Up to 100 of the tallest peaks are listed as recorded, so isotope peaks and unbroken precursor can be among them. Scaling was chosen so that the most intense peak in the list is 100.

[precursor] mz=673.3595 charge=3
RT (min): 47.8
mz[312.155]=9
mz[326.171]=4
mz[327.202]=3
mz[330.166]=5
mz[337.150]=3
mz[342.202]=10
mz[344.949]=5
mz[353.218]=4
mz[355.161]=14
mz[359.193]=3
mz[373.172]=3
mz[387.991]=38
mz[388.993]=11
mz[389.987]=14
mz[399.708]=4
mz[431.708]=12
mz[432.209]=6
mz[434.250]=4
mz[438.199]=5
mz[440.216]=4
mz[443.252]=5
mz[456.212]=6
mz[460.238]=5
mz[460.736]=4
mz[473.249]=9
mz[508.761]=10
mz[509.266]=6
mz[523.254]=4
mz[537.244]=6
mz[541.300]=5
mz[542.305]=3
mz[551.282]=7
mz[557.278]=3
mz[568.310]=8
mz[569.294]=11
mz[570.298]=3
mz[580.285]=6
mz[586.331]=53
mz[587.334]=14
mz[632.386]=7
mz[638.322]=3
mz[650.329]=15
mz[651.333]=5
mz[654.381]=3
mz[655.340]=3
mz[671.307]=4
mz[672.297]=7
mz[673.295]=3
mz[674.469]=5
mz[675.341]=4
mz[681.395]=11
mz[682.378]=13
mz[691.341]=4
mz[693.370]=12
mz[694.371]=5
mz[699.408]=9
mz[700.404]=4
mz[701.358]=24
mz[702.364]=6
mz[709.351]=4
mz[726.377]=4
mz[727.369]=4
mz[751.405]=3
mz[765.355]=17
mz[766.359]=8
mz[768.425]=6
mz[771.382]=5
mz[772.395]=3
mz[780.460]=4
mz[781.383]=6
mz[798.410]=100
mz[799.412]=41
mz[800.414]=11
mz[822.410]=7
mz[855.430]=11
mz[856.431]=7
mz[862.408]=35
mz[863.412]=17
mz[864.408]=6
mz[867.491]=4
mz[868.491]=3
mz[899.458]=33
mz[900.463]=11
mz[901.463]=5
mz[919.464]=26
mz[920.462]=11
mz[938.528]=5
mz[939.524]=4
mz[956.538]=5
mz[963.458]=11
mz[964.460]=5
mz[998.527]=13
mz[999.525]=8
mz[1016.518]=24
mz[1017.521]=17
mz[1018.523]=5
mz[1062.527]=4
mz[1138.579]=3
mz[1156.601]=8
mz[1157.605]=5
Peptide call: QKDTLIVSAVTPDLNM[Oxidation]TR [secure, 99%]
Modifications: oxidation on M16
Monoisotopic mass: 2017.0514 Da
Mass error: +2.6 ppm
Matched intensity: 64%
Backbone bonds with an ion: 8 of 17
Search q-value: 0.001
Neutral mass: 2017.057 Da
Matched peaks: 537.244 [y4] | 650.329 [y5] | 765.355 [y6] | 862.408 [y7] | 431.708 [y7^2] | 963.458 [y8] | 1062.527 [y9] | 699.408 [b6] | 443.252 [b8^2] | 956.538 [b9] | 473.249 [y4-CH4SO] | 586.331 [y5-CH4SO] | 701.358 [y6-CH4SO] | 798.410 [y7-CH4SO] | 399.708 [y7-CH4SO^2] | 899.458 [y8-CH4SO] | 998.527 [y9-CH4SO] | 523.254 [y9-NH3^2] | 1156.601 [y11-CH4SO] | 355.161 [b3-NH3] | 456.212 [b4-NH3] | 568.310 [b5-H2O] | 569.294 [b5-NH3] | 681.395 [b6-H2O] | 682.378 [b6-NH3] | 780.460 [b7-H2O] | 867.491 [b8-H2O] | 434.250 [b8-H2O^2] | 938.528 [b9-H2O] | 312.155 [int DTL-H2O] | 326.171 [int PDL] | 330.166 [int DTL] | 359.193 [int SAVT] | 440.216 [int PDLN] | 432.209 [y7^2 isotope] | 570.298 [b5-NH3 isotope] | 587.334 [y5-CH4SO isotope] | 651.333 [y5 isotope] | 702.364 [y6-CH4SO isotope] | 766.359 [y6 isotope] | 799.412 [y7-CH4SO isotope] | 800.414 [y7-CH4SO 2nd isotope] | 863.412 [y7 isotope] | 864.408 [y7 2nd isotope] | 868.491 [b8-H2O isotope] | 900.463 [y8-CH4SO isotope] | 901.463 [y8-CH4SO 2nd isotope] | 939.524 [b9-H2O isotope] | 964.460 [y8 isotope] | 999.525 [y9-CH4SO isotope] | 1157.605 [y11-CH4SO isotope]

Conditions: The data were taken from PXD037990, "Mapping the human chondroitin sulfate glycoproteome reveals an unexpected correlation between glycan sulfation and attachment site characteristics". Glycoproteomic method development for site-specific sequencing of chondroitin sulfate chains on proteoglycan core proteins from human urine of healthy individuals. Enriched glycopeptides from one urine sample were partially (30 s) or exhaustively (3 h) depolymerized with chondroitinase ABC, and a second sample was treated with heparinase only to analyse intact chondroitin sulfate glycopeptides. Sample details: organism: Homo sapiens; material: urine; clinical group: healthy; extract: strong anion exchange enriched chondroitin sulfate glycopeptides. Proteolysis was carried out with trypsin. Spectra were acquired by HCD fragmentation; the instrument was Orbitrap Fusion.